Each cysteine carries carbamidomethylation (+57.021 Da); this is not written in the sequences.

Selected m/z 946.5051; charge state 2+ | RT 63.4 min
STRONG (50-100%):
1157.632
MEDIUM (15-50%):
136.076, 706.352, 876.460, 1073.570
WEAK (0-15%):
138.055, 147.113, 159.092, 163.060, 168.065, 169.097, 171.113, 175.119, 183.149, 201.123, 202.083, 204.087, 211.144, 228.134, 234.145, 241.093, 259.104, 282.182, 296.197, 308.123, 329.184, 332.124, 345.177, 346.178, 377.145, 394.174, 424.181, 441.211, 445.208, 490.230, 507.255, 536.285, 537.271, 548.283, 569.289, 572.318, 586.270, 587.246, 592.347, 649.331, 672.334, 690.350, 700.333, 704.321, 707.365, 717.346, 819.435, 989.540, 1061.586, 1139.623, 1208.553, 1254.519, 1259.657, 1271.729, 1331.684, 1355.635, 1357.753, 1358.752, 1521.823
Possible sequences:
1. LNSGYSIPAIGLGTWQSK - 99%
Modified residues: none
Elemental formula: C86H134N22O26
Calculated monoisotopic mass: 1890.9840 Da
Explained intensity: 63%
Measured neutral mass: 1890.996 Da
Interpreted peaks: [(147.113, "y1"), (234.145, "y2"), (548.283, "y4"), (649.331, "y5"), (706.352, "y6"), (819.435, "y7"), (876.460, "y8"), (989.540, "y9"), (1157.632, "y11"), (1357.753, "y13"), (228.134, "b2"), (1073.570, "b11"), (345.177, "y3-NH3"), (1139.623, "y11-H2O"), (169.097, "int PA"), (171.113, "int IG"), (183.149, "int IP-CO"), (201.123, "int SI"), (202.083, "int NS"), (211.144, "int IP"), (241.093, "int NSG-H2O"), (259.104, "int NSG"), (282.182, "int IPA"), (308.123, "int SGY"), (329.184, "int GLGT"), (136.076, "imm Y"), (159.092, "imm W"), (1358.752, "y13 iso1")]

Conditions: The peptides come from proteins digested with trypsin. Fragmentation was done with HCD.